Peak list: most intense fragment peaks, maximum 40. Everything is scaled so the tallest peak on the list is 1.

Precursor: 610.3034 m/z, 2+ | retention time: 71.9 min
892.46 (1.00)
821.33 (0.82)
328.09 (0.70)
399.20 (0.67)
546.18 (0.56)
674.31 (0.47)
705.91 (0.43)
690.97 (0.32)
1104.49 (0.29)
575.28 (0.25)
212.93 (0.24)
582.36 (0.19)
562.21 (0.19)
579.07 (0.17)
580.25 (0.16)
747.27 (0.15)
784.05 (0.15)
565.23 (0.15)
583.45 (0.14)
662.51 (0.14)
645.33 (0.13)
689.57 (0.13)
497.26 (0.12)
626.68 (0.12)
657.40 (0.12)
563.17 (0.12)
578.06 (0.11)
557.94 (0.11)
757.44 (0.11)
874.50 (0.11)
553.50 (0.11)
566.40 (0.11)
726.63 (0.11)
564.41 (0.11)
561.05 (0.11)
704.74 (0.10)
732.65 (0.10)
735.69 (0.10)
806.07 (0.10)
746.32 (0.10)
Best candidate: QALDFVFAPDP (almost certain)
Modified residues: none | Formula: C58H82N12O17 | Calculated mass: 1218.5921 Da | Share of listed intensity explained: 53% | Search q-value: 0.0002 | Residues the ladder does not order: Q1-F5, P9-D10
Peak annotations:
892.46 → b8
821.33 → b7
328.09 → y3
399.20 → y4
546.18 → y5
674.31 → b6
1104.49 → b10
575.28 → b5
645.33 → y6
874.50 → b8-H2O

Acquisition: The study covers Mus musculus and Rattus norvegicus. Sample details: material: brain membrane fraction; treatment: affinity purification with anti-GBRG2; method: Orbitrap Elite, CID top10. The proteins had been digested by trypsin. Fragment tolerance: 0.5 m/z.